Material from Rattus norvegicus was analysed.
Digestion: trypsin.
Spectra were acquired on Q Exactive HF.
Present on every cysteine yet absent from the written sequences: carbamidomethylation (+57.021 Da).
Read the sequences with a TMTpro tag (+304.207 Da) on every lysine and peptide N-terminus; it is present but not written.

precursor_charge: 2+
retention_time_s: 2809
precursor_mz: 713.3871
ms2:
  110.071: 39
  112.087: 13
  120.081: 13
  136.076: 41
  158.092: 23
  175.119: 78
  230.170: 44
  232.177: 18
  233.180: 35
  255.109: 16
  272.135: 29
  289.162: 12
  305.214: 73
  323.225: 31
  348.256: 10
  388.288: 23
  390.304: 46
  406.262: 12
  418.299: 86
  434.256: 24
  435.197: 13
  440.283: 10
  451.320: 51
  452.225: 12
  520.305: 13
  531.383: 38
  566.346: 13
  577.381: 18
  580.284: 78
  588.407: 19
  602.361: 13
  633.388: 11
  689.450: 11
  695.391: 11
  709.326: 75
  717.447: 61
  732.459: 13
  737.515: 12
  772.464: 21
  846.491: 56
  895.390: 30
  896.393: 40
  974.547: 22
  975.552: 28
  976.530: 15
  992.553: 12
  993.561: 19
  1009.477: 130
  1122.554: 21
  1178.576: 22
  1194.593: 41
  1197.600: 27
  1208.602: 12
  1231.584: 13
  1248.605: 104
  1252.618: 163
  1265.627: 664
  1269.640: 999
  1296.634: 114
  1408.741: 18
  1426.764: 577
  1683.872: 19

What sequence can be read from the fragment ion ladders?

Precursor m/z = 713.3871, charge = 2+, neutral mass = 1424.760 Da.

From a start of water plus a proton (19.018), the y ions read from the C-terminal end:
y1 175.119: +156.101 = R
y2 289.162: +114.043 = N
y3 452.225: +163.063 = Y
y4 580.284: +128.059 = Q
y5 709.326: +129.042 = E
y ion 895.390: +186.064 = a gap that may be W, or A + D, or E + G (this step gives no order)
Difference between MH+ and the last y ion: 530.38 = maybe L/I + L/I, after taking off the terminal +304.21

b series, read from the N-terminus, starting from a proton (1.007):
b1 418.299: +417.292 = L/I with the terminal +304.21
b2 531.383: +113.084 = L/I
b3 588.407: +57.024 = G
b4 717.447: +129.040 = E
b5 846.491: +129.044 = E
b6 974.547: +128.056 = Q
Remainder from the last b ion to MH+ minus water: 433.21 = an unresolved gap

The matching peptide is ILGEEQYNR; 1424.758 Da is its calculated mass. The steps do not tell L from I, so the letters chosen there are not shown by the ladders.

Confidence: 99%
Peak labels: 418.299 b1+, 580.284 y4+, 175.119 y1+, 709.326 y5+, 305.214 cleaved tag, 717.447 b4+, 846.491 b5+, 390.304 a1+, 136.076 immonium Y, 531.383 b2+, 895.390 y7+, 272.135 y2-NH3+, 158.092 y1-NH3+, 974.547 b6+, 588.407 b3+, 112.087 immonium R-NH3, 435.197 y3-NH3+, 452.225 y3+, 289.162 y2+, 689.450 a4+